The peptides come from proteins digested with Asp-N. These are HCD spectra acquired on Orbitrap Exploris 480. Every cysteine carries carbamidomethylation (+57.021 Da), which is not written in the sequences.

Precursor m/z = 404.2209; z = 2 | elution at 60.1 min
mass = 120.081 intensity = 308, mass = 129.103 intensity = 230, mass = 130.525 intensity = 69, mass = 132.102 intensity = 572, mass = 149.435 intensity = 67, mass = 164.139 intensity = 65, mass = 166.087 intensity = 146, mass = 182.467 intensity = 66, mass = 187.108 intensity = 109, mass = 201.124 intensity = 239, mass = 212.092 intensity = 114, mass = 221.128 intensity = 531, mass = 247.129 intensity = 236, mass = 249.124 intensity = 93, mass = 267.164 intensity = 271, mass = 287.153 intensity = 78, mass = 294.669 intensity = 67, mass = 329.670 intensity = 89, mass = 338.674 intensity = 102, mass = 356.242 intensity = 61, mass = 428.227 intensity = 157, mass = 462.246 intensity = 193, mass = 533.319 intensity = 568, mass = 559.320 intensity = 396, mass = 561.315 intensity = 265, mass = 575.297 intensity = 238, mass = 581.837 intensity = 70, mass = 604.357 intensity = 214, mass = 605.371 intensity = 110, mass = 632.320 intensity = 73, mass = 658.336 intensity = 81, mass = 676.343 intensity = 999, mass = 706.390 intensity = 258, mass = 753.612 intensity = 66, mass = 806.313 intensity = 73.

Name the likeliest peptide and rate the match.
TFRGVDL
Assignment confidence: almost certain
Next best: none

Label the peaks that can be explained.
- imm F, 120.081
- y1, 132.102
- a2, 221.128
- y2, 247.129
- b2, 249.124
- b6-H2O++, 329.670
- b6++, 338.674
- int(RGVD), 428.227
- b4, 462.246
- a5, 533.319
- y5, 559.320
- b5, 561.315
- b6-H2O, 658.336
- b6, 676.343
- y6, 706.390

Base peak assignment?
The ion b6 gives the peak at m/z 676.343; it corresponds to the first 6 residues (TFRGVD), charge 1+.